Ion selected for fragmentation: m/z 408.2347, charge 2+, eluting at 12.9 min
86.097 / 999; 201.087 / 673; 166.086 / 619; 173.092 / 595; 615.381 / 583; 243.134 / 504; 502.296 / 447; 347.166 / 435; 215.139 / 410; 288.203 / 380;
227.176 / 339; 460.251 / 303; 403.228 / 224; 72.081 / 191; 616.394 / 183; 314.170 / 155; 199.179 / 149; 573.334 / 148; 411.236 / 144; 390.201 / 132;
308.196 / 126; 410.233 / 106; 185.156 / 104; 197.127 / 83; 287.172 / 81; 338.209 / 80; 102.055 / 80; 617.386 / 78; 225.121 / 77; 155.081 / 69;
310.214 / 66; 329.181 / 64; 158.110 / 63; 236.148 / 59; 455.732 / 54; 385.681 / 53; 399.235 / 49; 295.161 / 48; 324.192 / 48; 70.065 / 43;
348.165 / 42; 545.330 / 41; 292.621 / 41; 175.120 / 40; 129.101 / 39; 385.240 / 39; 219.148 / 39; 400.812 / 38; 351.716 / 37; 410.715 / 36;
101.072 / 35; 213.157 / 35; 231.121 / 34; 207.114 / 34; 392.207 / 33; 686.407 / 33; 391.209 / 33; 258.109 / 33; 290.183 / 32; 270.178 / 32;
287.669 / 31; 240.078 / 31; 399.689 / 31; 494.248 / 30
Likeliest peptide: AEIVDIR (99%)
Elemental formula: C35H62N10O12 | Theoretical neutral mass: 814.4549 Da | Precursor error: -0.0 ppm | Intensity explained: 56% | Bonds covered: 5 of 6 | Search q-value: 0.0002 | Protein: Enolase (eno, G4SXV6) | Stretches of unproven order: A1-E2
Peak annotations: imm(V) 72.081, imm(L/I) 86.097, imm(E) 102.055, a2 173.092, y1 175.120, b2 201.087, int EI-CO 215.139, int EI-H2O 225.121, int EI 243.134, y2 288.203, y5(2+) 308.196, b3 314.170, precursor-H2O(2+) 399.235, y3 403.228, y4 502.296, y5 615.381

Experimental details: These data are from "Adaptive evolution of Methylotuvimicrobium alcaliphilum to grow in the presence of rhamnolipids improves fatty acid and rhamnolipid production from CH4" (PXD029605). Sample species: Methylotuvimicrobium alcaliphilum 20Z. The study asks how a Methylotuvimicrobium alcaliphilum strain adapted by laboratory evolution to tolerate rhamnolipids differs from its parent when grown on methane without rhamnolipids. The wild-type and adapted (DASS) strains were grown in triplicate in Pi medium under methane–air, and cells were harvested at 24 and 48 h for whole-proteome analysis. Proteomic results were combined with metabolite and fatty acid measurements. The digest was prepared with trypsin. These spectra were measured on 6550 iFunnel Q-TOF LC/MS.